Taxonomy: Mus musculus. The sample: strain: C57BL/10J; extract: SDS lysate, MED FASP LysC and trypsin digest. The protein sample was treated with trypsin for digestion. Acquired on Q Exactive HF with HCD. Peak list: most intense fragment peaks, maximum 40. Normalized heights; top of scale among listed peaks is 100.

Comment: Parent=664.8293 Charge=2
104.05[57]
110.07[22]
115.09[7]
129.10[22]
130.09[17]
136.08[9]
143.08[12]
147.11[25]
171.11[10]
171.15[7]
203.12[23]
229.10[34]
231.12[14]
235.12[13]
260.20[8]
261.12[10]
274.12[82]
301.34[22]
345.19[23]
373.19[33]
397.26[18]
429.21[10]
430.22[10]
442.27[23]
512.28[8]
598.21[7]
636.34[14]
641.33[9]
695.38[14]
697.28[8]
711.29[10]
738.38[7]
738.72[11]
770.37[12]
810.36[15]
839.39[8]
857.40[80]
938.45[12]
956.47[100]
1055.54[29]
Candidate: AAMVVSEEDHLK
Assignment confidence: very high
Formula: C56H93N15O20S
Theoretical neutral mass: 1327.6442 Da
Matched intensity: 73%
Bonds covered: 10 of 11
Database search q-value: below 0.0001
Measured neutral mass: 1327.644 Da
Fragment matches: [(147.11, "y1"), (260.20, "y2"), (397.26, "y3"), (512.28, "y4"), (641.33, "y5"), (770.37, "y6"), (857.40, "y7"), (956.47, "y8"), (1055.54, "y9"), (143.08, "b2"), (274.12, "b3"), (373.19, "b4"), (129.10, "y1-H2O"), (130.09, "y1-NH3"), (839.39, "y7-H2O"), (938.45, "y8-H2O"), (115.09, "a2"), (345.19, "a4"), (203.12, "internal MV-CO"), (231.12, "internal MV"), (104.05, "immonium M"), (110.07, "immonium H")]